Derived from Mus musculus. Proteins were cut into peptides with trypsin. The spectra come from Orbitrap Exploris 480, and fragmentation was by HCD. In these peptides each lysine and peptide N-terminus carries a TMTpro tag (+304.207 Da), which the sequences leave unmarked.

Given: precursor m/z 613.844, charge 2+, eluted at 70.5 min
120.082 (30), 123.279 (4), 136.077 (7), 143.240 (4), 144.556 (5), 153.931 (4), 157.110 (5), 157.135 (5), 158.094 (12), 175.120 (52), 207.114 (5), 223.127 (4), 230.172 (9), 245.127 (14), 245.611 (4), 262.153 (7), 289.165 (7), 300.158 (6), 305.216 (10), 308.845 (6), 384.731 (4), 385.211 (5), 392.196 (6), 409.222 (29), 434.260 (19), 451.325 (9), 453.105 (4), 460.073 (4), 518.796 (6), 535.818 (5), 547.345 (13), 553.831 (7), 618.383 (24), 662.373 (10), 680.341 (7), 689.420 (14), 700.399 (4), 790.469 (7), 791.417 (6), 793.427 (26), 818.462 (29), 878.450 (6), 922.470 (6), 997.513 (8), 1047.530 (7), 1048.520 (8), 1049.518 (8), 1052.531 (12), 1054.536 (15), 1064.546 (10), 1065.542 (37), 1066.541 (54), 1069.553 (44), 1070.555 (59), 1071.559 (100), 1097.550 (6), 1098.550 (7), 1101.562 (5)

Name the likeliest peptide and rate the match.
{"ELAAEFSR": "almost certain, 99%"}

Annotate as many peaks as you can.
F immonium 120.082, y1-H2O 157.110, y1-NH3 158.094, y1 175.120, y2-NH3 245.127, y2 262.153, whole tag 305.216, int LAAE 385.211, y3-NH3 392.196, y3 409.222, b1 434.260, b2 547.345, b3 618.383, y6 680.341, b4 689.420, a5 790.469, y7 793.427, b5 818.462

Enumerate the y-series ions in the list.
y1, y2, y3, y6 and y7.

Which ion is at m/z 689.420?
m/z 689.420 = b4; the first 4 residues (ELAA), charge 1+.

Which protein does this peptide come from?
Receptor tyrosine-protein kinase erbB-4 (Erbb4, Q61527), residues 969 to 976.